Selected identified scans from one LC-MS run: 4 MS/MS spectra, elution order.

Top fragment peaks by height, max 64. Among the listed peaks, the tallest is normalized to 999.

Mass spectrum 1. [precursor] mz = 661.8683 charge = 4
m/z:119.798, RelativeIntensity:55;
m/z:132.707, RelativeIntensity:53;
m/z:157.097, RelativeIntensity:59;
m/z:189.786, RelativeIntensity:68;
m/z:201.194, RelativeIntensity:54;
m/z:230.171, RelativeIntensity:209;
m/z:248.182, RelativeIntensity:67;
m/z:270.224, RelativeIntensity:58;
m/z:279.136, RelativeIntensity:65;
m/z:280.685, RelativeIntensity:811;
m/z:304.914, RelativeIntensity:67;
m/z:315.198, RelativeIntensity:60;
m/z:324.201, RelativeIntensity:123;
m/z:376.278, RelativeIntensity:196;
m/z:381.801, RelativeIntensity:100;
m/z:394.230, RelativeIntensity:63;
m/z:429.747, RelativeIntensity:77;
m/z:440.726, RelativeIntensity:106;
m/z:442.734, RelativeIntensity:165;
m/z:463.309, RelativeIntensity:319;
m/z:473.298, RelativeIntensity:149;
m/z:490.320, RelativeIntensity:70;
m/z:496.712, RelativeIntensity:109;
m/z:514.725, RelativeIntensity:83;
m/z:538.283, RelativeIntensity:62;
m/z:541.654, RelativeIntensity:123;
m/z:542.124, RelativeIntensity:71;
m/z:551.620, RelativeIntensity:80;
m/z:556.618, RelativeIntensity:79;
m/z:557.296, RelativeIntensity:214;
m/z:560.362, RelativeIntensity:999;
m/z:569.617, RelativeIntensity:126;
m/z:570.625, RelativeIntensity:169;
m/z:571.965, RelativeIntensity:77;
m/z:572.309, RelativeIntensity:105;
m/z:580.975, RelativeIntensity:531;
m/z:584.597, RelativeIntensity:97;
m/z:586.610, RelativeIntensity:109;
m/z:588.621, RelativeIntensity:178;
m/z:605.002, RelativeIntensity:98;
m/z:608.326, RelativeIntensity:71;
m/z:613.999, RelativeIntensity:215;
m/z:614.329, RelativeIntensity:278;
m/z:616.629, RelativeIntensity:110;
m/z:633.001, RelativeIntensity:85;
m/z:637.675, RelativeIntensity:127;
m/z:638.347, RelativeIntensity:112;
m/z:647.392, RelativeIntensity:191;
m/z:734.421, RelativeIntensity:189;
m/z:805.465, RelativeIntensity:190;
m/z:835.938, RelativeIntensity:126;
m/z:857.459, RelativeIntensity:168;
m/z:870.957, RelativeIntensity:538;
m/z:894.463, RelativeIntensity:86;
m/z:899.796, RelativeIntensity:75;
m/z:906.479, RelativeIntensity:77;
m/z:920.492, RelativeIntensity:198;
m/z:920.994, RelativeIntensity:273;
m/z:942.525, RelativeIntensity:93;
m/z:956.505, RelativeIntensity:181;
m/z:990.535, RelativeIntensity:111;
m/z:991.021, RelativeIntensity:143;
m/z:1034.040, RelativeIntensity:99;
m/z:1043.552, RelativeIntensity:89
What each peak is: whole tag 230.17, y3++ 280.69, y4-H2O++ 315.20, y4++ 324.20, y1 376.28, b6++ 394.23, b7++ 429.75, y2 463.31, b15+++ 557.30, y3 560.36, b16+++ 580.98, y11-NH3++ 608.33, b17+++ 614.00, b17+++ isotope 614.33, b18+++ 637.68, y4 647.39, y5 734.42, y6 805.47, b16++ 870.96, b17++ 920.49, y17-NH3++ 920.99, b19-NH3++ 991.02, b20-H2O++ 1034.04
Call: TAAK(+229.16)GEATAERPGEAAVASSPSK(+229.16) [90%]
Elemental formula: C106[13C]8H192N30[15N]2O39; Calculated mass: 2643.4234 Da; Precursor error: +7.8 ppm; Explained intensity: 60%; Taxon: Mus musculus; Order not shown by the fragments: T1-E6, T8-A15

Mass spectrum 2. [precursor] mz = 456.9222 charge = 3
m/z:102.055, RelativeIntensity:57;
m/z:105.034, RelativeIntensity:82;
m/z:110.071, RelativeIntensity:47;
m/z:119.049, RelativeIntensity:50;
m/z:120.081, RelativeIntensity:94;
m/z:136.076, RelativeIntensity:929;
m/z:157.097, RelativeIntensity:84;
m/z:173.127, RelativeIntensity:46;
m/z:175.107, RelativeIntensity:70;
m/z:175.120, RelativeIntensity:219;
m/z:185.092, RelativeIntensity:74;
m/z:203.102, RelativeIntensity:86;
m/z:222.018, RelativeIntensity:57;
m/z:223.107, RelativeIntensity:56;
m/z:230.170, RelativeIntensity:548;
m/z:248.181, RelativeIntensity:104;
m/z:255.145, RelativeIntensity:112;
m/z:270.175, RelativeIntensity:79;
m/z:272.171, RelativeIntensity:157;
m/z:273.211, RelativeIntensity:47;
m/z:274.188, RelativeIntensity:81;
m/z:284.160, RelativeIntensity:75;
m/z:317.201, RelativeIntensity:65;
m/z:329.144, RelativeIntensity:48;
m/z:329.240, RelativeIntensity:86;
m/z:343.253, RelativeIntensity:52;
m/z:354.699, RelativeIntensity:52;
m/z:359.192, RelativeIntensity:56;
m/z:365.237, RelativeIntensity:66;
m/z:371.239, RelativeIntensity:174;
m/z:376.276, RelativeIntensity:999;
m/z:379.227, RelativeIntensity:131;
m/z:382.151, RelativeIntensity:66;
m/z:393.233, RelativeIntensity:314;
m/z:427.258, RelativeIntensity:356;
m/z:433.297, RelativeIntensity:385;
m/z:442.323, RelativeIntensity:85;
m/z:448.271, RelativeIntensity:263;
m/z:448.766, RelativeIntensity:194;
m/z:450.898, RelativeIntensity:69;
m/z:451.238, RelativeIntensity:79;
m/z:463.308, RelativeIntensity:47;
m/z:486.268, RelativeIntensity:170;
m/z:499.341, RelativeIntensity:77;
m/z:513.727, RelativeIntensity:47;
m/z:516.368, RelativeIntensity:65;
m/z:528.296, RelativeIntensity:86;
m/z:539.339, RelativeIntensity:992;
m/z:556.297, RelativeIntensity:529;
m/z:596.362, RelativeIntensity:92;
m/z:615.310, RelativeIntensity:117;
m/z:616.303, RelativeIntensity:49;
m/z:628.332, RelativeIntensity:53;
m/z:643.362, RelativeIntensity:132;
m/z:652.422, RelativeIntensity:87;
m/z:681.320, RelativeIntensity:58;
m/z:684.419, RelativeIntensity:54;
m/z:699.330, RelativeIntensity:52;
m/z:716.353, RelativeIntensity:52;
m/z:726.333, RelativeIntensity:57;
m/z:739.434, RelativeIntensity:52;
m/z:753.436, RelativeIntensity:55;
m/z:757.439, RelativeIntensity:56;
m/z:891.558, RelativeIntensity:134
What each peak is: immonium Y 136.08, a2 175.11, b2-H2O 185.09, b2 203.10, whole tag 230.17, y2++ 270.18, b3-H2O 284.16, int. GVDG 329.14, b4 359.19, y1 376.28, y2 539.34, y3 652.42, b8-H2O 699.33
Call: TTVGVDGSLYK(+229.16) [99%]
Elemental formula: C58[13C]4H102N13[15N]O20; Calculated mass: 1367.7499 Da; Precursor error: -3.8 ppm; Explained intensity: 42%; Taxon: Mus musculus; Order not shown by the fragments: V3-G4, V5-S8

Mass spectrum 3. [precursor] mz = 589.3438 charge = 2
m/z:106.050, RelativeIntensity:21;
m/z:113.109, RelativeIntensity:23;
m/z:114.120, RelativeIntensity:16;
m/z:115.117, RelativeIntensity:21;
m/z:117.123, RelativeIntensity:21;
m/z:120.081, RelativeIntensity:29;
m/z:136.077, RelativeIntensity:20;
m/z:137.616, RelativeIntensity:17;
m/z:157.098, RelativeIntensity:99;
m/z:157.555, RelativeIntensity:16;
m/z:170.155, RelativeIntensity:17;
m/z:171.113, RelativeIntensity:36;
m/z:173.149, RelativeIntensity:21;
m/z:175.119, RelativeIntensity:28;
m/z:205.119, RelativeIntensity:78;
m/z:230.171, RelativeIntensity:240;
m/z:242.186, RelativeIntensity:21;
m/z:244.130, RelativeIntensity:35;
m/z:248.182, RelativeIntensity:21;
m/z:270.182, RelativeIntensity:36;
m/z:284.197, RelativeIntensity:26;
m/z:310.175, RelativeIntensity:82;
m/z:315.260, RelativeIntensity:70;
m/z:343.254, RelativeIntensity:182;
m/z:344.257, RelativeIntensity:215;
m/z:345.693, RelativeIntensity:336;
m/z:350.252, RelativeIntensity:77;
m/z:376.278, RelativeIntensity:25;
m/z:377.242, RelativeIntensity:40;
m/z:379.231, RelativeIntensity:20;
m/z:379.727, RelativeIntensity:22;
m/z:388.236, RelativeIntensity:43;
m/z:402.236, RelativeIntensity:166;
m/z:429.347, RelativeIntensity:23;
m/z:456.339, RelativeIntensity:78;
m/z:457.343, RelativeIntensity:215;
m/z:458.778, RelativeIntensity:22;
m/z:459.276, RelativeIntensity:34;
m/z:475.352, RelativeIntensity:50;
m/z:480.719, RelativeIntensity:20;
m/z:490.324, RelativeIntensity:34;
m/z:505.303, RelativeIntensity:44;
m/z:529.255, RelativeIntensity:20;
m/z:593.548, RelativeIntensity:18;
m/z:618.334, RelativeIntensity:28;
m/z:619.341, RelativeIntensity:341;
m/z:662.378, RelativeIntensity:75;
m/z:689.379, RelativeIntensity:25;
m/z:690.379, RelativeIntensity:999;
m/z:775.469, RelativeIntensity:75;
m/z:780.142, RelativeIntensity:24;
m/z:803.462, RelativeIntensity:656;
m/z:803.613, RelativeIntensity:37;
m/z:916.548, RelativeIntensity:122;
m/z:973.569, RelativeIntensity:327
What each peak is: y1 106.05, immonium F 120.08, int. GV 157.10, int. LG 171.11, y2 205.12, whole tag 230.17, y3-H2O 244.13, int. LGV 270.18, int. ILG 284.20, b1 377.24, b3 505.30, b4 619.34, b5 690.38, a6 775.47, b6 803.46, b7 916.55, b8 973.57
Call: (+229.16)-FGANAILGVS [99%]
Elemental formula: C51[13C]4H89N12[15N]O15; Calculated mass: 1176.6706 Da; Precursor error: +2.1 ppm; Explained intensity: 59%; Order not shown by the fragments: G2-A3

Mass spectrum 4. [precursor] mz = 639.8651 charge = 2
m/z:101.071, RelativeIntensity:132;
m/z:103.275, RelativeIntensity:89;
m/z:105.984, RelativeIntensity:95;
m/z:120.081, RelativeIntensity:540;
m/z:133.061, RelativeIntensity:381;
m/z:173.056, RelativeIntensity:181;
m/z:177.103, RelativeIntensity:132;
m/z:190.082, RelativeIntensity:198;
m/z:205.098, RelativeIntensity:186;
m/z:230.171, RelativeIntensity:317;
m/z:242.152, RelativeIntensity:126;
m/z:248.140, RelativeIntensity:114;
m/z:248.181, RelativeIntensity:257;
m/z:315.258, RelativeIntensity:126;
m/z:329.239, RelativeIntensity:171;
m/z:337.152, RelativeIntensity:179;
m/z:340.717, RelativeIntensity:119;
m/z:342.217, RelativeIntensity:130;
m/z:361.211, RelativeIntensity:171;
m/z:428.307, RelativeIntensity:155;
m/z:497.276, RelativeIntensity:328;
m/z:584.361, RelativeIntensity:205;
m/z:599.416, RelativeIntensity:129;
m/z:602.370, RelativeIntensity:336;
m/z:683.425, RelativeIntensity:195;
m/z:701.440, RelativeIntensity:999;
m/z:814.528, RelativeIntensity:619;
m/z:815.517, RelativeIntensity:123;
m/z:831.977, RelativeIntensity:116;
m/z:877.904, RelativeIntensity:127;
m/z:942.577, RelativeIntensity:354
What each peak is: immonium Q 101.07, immonium F 120.08, y1 133.06, y2-NH3 173.06, int. FG-CO 177.10, y2 190.08, int. FG 205.10, whole tag 230.17, int. LQ 242.15, b1 329.24, y3 337.15, b2 428.31, b4-H2O 584.36, b4 602.37, b5-H2O 683.43, b5 701.44, b6 814.53, b7 942.58
Call: (+229.16)-VVSSVLQFGN [99%]
Elemental formula: C55[13C]4H96N13[15N]O17; Calculated mass: 1277.7182 Da; Precursor error: -2.0 ppm; Explained intensity: 74%; Taxon: Mus musculus; Order not shown by the fragments: none

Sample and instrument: organism=Mus musculus. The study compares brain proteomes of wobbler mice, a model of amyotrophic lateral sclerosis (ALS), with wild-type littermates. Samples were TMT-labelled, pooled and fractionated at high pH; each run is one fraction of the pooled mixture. Sample conditions: material: brain; tmt mix: wobbler and wild type; fraction: 5. The digesting enzyme was trypsin. Run on Q Exactive.